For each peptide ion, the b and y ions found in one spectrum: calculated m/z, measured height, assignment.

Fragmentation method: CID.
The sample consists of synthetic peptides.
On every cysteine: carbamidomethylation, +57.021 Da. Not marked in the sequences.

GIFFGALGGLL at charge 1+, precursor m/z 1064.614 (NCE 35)
318.181 1 b3
359.229 1 y4
465.250 1 b4
472.313 3 y5
522.271 1 b5
543.350 2 y6
593.308 7 b6
600.372 4 y7
706.392 14 b7
747.440 7 y8
763.414 12 b8
820.435 34 b9
894.508 9 y9
933.519 100 b10
1007.592 1 y10

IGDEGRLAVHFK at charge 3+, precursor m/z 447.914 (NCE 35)
147.113 1 y1
171.113 5 b2
216.124 1 y3++
265.658 1 y4++
286.140 2 b3
294.181 2 y2
301.176 1 y5++
314.656 1 b6++
357.719 1 y6++
371.198 1 b7++
406.717 2 b8++
415.182 1 b4
431.240 1 y3
435.769 3 y7++
456.251 1 b9++
464.280 11 y8++
472.204 1 b5
524.780 3 b10++
528.801 14 y9++
530.309 2 y4
586.315 53 y10++
598.315 3 b11++
601.346 1 y5
614.825 100 y11++
714.430 1 y6
741.389 1 b7
812.426 1 b8
911.495 1 b9

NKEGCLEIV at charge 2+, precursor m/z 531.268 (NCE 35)
215.108 2 b4++
231.170 29 y2
243.145 42 b2
295.124 1 b5++
351.666 2 b6++
360.213 7 y3
372.188 9 b3
416.187 27 b7++
429.209 6 b4
472.729 100 b8++
473.297 35 y4
474.247 7 y8++
589.240 33 b5
633.328 4 y5
690.349 6 y6
702.324 58 b6
819.392 37 y7
831.367 98 b7
944.451 32 b8
947.487 1 y8

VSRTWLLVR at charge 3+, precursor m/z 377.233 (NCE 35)
137.597 1 y2++
172.108 1 b3++
175.119 5 y1
187.108 3 b2
194.139 13 y3++
222.632 1 b4++
250.681 10 y4++
274.187 39 y2
315.672 21 b5++
343.209 4 b3
343.721 2 y5++
387.271 100 y3
394.245 1 y6++
428.756 8 b7++
444.257 4 b4
472.295 12 y7++
478.290 1 b8++
500.355 28 y4
515.811 53 y8++
630.336 15 b5
686.435 1 y5
743.420 9 b6
787.482 1 y6
856.504 1 b7

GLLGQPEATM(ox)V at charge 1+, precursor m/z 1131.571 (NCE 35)
341.218 1 b4
366.169 2 y3
437.206 2 y4
469.277 2 b5
566.249 2 y5
566.330 2 b6
663.302 100 y6
695.372 7 b7
766.409 17 b8
791.360 3 y7
848.382 8 y8
867.457 15 b9
961.466 11 y9
1014.492 17 b10
1074.550 1 y10

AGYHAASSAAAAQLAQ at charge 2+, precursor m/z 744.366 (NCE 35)
218.114 3 y2
331.198 7 y3
373.167 1 b8++
408.685 1 b9++
429.188 2 b4
444.204 1 b10++
459.256 13 y4
479.723 8 b11++
500.225 4 b5
515.241 14 b12++
530.293 15 y5
571.262 13 b6
579.270 34 b13++
601.330 11 y6
635.812 96 b14++
658.294 6 b7
671.331 100 b15++
672.367 9 y7
680.336 1 y14++
708.847 1 y15++
816.363 11 b9
830.437 3 y9
887.401 24 b10
917.469 5 y10
958.438 37 b11
988.506 1 y11
1029.475 36 b12
1059.543 1 y12
1157.533 30 b13
1196.602 1 y13
1270.617 27 b14
1341.655 23 b15
1359.665 1 y14

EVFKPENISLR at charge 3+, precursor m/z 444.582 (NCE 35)
144.605 1 y2++
175.119 3 y1
188.121 2 y3++
229.118 2 b2
244.663 5 y4++
252.644 1 b4++
288.203 11 y2
301.685 8 y5++
366.206 1 y6++
375.235 100 y3
376.187 17 b3
414.732 81 y7++
422.714 1 b7++
478.780 55 y8++
479.256 27 b8++
488.319 13 y4
504.282 1 b4
522.772 1 b9++
552.314 32 y9++
579.314 1 b10++
601.334 1 b5
601.848 1 y10++
602.362 4 y5
730.377 1 b6
731.405 1 y6
828.457 2 y7
844.420 1 b7

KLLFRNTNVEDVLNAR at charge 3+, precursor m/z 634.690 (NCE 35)
175.119 1 y1
237.145 1 y4++
242.186 1 b2
246.156 1 y2
286.679 1 y5++
329.724 1 b5++
344.193 1 y6++
355.270 1 b3
360.199 5 y3
386.745 1 b6++
437.269 1 b7++
458.248 1 y8++
473.283 16 y4
494.290 3 b8++
502.339 1 b4
515.270 1 y9++
543.825 16 b9++
572.352 18 y5
608.346 13 b10++
622.815 1 y11++
658.440 3 b5
665.859 18 b11++
687.378 23 y6
700.866 6 y12++
715.394 9 b12++
771.936 2 b13++
772.483 3 b6
774.400 23 y13++
816.421 24 y7
828.957 1 b14++
830.942 93 y14++
864.476 1 b15++
873.531 1 b7
887.484 100 y15++
915.489 6 y8
987.573 2 b8
1029.532 1 y9
1086.642 1 b9
1130.580 1 y10
1215.684 1 b10
1244.623 1 y11
1330.711 1 b11
1400.724 1 y12
1429.780 1 b12
1542.864 1 b13